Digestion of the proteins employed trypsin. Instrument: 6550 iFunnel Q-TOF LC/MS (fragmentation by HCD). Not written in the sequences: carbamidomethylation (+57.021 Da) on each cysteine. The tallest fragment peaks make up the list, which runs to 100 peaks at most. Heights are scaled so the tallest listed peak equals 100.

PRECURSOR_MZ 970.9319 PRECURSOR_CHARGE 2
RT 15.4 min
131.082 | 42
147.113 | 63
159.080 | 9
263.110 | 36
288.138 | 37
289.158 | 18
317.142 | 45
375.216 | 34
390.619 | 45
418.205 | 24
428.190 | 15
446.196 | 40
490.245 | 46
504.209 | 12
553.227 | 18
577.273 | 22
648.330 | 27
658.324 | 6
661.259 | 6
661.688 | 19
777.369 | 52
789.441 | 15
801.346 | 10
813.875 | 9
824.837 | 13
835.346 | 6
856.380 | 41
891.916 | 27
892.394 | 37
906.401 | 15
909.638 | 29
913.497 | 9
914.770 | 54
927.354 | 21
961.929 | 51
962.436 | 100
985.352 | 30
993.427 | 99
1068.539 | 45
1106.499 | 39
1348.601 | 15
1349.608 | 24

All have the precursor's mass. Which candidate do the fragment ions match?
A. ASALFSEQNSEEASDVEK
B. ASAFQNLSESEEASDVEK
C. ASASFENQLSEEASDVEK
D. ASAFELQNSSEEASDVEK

The answer is ASASFENQLSEEASDVEK, option C. Matched b and y ions: 10 for A, 10 for B, 13 for C and 10 for D.

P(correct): 0.99
Annotated peaks: 147.11: y1, 375.22: y3, 490.25: y4, 577.27: y5, 648.33: y6, 777.37: y7, 906.40: y8, 993.43: y9, 1106.50: y10, 1348.60: y12, 856.38: y15²⁺, 891.92: y16²⁺, 317.14: b4, 835.35: b8, 446.20: b5-H2O, 131.08: a2, 961.93: p-H2O²⁺, 962.44: p-NH3²⁺, 1349.61: y12 13C